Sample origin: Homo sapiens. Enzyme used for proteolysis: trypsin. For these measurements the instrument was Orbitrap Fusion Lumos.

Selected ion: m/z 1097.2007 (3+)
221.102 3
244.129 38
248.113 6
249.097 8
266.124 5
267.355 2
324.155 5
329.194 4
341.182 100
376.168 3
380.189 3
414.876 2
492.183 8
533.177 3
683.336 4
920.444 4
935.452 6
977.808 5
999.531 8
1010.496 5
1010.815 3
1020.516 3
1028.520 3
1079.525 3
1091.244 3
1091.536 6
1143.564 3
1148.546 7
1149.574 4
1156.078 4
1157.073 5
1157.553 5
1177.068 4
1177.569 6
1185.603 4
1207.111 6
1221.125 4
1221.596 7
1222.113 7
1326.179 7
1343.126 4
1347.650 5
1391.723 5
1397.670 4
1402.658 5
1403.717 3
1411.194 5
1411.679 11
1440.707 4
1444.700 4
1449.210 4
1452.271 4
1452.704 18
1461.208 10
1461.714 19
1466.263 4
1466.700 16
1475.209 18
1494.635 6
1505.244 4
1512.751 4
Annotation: 244.129 = y2 | 248.113 = b2-H2O | 249.097 = b2-NH3 | 266.124 = b2 | 324.155 = y3-NH3 | 341.182 = y3 | 376.168 = b3-H2O | 492.183 = b4-NH3 | 920.444 = y8 | 1028.520 = b19²⁺ | 1091.536 = precursor-NH3³⁺ | 1148.546 = b21-NH3²⁺ | 1157.073 = b21²⁺ | 1177.068 = b22-NH3²⁺ | 1177.569 = b22-NH3²⁺ M+1 | 1185.603 = b22²⁺ | 1402.658 = b26-NH3²⁺ | 1411.194 = b26²⁺ | 1466.700 = b27-NH3²⁺ | 1475.209 = b27²⁺ | 1512.751 = y28²⁺
Peptide: QHQDMPAPRPPGPRPAPPQQEGPPEQQPPQ (prob. 0.60)
Precursor neutral mass: 3288.580 Da